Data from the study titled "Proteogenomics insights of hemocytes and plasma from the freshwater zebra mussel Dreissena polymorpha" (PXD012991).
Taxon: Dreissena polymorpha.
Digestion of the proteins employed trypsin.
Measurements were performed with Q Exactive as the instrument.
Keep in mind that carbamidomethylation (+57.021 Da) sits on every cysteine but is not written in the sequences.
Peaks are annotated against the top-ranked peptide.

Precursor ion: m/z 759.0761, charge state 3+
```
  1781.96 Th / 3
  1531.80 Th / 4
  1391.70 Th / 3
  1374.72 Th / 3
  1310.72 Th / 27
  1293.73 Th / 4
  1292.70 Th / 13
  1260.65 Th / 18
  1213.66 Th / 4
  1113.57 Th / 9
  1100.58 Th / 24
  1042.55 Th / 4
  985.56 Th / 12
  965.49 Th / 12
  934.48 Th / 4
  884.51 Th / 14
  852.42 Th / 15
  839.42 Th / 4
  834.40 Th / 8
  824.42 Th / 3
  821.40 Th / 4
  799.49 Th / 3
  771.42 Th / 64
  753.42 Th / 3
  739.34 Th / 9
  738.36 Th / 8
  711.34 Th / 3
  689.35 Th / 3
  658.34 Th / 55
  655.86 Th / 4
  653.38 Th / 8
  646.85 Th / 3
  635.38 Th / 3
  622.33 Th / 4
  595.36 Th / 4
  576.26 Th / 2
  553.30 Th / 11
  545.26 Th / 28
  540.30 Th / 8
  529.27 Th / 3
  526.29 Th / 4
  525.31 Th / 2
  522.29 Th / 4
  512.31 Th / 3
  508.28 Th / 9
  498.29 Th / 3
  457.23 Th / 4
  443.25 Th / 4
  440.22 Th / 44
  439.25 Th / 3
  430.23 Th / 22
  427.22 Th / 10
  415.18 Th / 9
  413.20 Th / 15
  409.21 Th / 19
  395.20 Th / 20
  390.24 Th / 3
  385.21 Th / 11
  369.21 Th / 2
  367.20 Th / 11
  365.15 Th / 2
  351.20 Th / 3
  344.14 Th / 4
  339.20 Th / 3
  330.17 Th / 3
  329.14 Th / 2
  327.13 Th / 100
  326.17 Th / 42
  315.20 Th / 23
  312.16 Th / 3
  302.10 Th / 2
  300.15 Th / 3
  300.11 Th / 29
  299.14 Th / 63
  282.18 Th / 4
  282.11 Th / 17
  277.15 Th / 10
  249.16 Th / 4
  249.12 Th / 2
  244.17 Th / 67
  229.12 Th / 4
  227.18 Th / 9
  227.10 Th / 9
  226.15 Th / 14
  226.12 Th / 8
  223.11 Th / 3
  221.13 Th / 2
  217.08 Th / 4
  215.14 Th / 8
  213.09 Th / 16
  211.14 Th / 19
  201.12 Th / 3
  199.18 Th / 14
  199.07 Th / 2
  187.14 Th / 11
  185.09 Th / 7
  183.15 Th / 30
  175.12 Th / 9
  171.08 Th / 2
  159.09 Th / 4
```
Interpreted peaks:
244.17  y2 +PK
315.20  y3 +A
430.23  y4 +D
545.26  y5 +D
658.34  y6 +I
771.42  y7 +L
884.51  y8 +L
985.56  y9 +T
1100.58  y10 +D
1213.66  y11 +L
1310.72  y12 +P
655.86  y12++
327.13  b2 +YY
440.22  b3 +I
553.30  b4 +L
852.42  b7 +PDS
965.49  b8 +L
1391.70  b12
226.15  y2-H2O
413.20  y4-NH3
1292.70  y12-H2O
646.85  y12-H2O++
834.40  b7-H2O
299.14  a2
525.31  a4
824.42  a7
183.15  internal LP-CO
185.09  internal PD-CO
187.14  internal TL-CO
199.07  internal DT-H2O
199.18  internal IL-CO
201.12  internal SL
211.14  internal LP
213.09  internal PD
215.14  internal TL
217.08  internal DT
227.18  internal IL
229.12  internal LD
249.16  internal YI-CO
277.15  internal YI
302.10  internal DDA
312.16  internal LDT-H2O
326.17  internal LPD
330.17  internal LDT
344.14  internal IDD
390.24  internal YIL
415.18  internal IDDA
427.22  internal PLDT
439.25  internal ILPD
443.25  internal LDTL
457.23  internal LIDD
540.30  internal PLDTL
First choice: YYILPDSLPLDTLLIDDAPK
Estimated confidence: 0.99
Modified residues: none | Precursor error: +1.3 ppm | Intensity explained: 75% | Bond coverage: 15 of 19 | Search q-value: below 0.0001 | Source protein: Small nuclear ribonucleoprotein Sm D1 (DPMN_171208, A0A9D4DXN8) | Location: 67-86 | Protein's organism: Dreissena polymorpha | Residues whose order the peaks leave open: P5-S7, P19-K20